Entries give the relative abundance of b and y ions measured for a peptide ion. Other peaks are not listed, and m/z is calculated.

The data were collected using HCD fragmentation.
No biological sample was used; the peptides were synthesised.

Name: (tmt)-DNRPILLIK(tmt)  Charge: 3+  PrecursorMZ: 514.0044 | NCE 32
245.184	2	y2++
301.726	2	y3++
308.174	67	b3++
345.197	83	b1
356.701	2	b4++
358.268	1	y4++
376.276	47	y1
413.243	9	b5++
459.240	4	b2
463.336	6	y6++
469.785	15	b6++
489.360	49	y2
526.327	21	b7++
541.387	3	y7++
582.869	12	b8++
598.408	100	y8++
602.444	32	y3
615.341	5	b3
715.528	15	y4
925.665	16	y6
1051.646	2	b7
1164.730	1	b8

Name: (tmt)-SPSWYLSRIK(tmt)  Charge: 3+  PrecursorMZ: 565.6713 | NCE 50
317.202	89	b1
323.234	2	y3++
376.276	95	y1
414.255	3	b2
489.360	45	y2
501.287	100	b3
597.863	3	y7++
603.827	3	b8++
641.379	13	y8++
660.369	23	b9++
687.366	45	b4
689.906	7	y9++
732.493	7	y4
845.577	5	y5
850.430	19	b5
963.514	3	b6
1008.640	8	y6
1050.546	3	b7
1194.720	3	y7
1206.647	3	b8
1281.752	5	y8

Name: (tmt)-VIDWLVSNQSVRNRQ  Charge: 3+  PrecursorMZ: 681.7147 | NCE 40
147.076	5	y1
303.178	4	y2
329.239	30	b1
336.699	2	y5++
380.215	3	y6++
417.220	8	y3
442.323	12	b2
444.244	3	y7++
501.265	3	y8++
544.781	3	y9++
557.350	100	b3
573.322	3	y4
594.316	3	y10++
650.858	4	y11++
743.429	67	b4
743.897	41	y12++
759.422	2	y6
801.411	5	y13++
813.962	1	b12++
856.513	38	b5
857.953	5	y14++
955.581	7	b6
1001.523	2	y8
1088.556	4	y9
1187.624	2	y10
1300.708	1	y11

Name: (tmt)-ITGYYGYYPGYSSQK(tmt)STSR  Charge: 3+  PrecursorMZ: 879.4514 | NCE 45
175.119	50	y1
262.151	9	y2
343.254	64	b1
363.199	7	y3
444.302	32	b2
450.231	12	y4
501.323	70	b3
664.387	100	b4
713.878	14	y11++
807.489	9	y5
827.450	45	b5
884.472	98	b6
1022.579	8	y7
1047.535	20	b7
1109.611	7	y8
1210.598	7	b8
1272.675	7	y9
1329.696	10	y10
1426.749	29	y11

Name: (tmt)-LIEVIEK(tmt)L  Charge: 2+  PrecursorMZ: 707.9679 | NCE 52
343.254	100	b1
456.338	42	b2
489.360	12	y2
585.381	89	b3
618.402	12	y3
684.449	18	b4
731.486	3	y4
797.533	4	b5
830.555	2	y5
926.576	2	b6

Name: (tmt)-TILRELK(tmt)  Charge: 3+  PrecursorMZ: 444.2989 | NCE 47
331.218	100	b1
357.247	14	b4++
376.276	66	y1
387.755	2	y4++
421.768	5	b5++
444.297	85	y5++
489.360	28	y2
500.839	2	y6++
557.386	22	b3
618.402	18	y3
774.503	1	y4
842.530	1	b5